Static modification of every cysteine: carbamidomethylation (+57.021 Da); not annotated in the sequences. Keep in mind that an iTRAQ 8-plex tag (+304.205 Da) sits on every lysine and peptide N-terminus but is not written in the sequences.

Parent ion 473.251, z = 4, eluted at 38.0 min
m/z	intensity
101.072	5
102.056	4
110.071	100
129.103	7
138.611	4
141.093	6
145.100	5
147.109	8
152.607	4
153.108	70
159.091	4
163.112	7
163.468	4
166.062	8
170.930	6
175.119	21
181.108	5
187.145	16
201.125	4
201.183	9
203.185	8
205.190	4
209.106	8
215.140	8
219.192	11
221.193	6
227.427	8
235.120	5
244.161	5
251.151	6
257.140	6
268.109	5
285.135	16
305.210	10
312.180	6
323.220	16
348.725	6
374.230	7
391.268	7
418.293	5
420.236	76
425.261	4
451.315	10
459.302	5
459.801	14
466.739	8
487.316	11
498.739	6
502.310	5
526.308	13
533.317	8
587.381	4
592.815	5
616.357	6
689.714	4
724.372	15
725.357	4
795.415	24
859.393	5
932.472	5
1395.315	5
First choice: DITLFHAM(+15.99)DTLHR, probability 99%
Modified residues: oxidation on M8
Chemical formula: C76[13C]7H132N23[15N]O24S
Calculated monoisotopic mass: 1888.9772 Da
Matched intensity: 45%
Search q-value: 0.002
Source protein: Metastasis associated 1 (MTA1, A0A452G076)
Position in protein: 284-296
Precursor neutral mass: 1888.975 Da
Fragment annotation: imm H (110.071), y1 (175.119), tag ion (305.210), y2 (312.180), b1 (420.236), y3 (425.261), y8-CH4SO^2+ (466.739), y8^2+ (498.739), y4 (526.308), b2 (533.317), b3-H2O (616.357), b10-H2O^2+ (724.372), y7-CH4SO (795.415), y7 (859.393), y8-CH4SO (932.472)

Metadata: Sample from Capra hircus. Digestion was done with trypsin. Mass spectrometer used: Q Exactive HF.